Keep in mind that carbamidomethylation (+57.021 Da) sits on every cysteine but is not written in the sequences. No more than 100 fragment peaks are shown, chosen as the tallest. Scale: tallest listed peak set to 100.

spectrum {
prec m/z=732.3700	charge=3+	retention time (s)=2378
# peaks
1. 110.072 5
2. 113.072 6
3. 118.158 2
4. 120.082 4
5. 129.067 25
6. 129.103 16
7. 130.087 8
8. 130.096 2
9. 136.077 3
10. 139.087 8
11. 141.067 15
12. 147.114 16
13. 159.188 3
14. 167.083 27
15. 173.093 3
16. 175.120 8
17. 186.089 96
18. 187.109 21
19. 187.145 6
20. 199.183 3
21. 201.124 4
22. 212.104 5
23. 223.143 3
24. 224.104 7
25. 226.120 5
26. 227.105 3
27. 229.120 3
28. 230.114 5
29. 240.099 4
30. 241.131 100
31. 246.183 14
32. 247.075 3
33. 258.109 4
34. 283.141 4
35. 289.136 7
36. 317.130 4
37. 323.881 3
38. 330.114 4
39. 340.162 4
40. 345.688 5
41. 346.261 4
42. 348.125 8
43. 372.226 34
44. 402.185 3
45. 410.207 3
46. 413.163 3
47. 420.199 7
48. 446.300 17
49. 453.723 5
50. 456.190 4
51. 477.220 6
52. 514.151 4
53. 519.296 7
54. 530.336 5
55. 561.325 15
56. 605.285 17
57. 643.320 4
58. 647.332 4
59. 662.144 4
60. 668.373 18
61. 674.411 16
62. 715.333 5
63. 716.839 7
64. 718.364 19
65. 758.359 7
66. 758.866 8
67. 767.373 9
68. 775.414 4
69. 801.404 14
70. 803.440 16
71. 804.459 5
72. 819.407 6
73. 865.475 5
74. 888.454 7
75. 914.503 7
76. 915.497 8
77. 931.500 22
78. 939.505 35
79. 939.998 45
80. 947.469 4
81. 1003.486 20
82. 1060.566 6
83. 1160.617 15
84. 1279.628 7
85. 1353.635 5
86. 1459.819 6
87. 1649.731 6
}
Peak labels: y1 147.11, y2 246.18, y4 446.30, y5 561.33, y6 674.41, y7 803.44, y8 931.50, y10 1160.62, y17(2+) 939.51, b2 129.07, b3 186.09, b4 317.13, y1-H2O 129.10, y1-NH3 130.09, y8-NH3 914.50, a4 289.14, internal-PGQ 283.14, internal-PGQH 420.20, internal-PGQHG 477.22, internal-PGQHGQ 605.29, imm(H) 110.07
Plausible peptides: {"GAGMPGQHGQITQQELDTVVK isolated at M+1": 0.40, "GAGMPGQHGQ(deam)ITQQELDTVVK": 0.20, "GAGMPGQ(deam)HGQITQQELDTVVK": 0.15, "GAGMPGQHGQITQ(deam)QELDTVVK": 0.10}
Source protein: Protein ERGIC-53 (LMAN1, P49257); Position in protein: 374-394

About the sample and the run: The sample under study is from Homo sapiens. The protease used was trypsin. Which fragmentation method? HCD.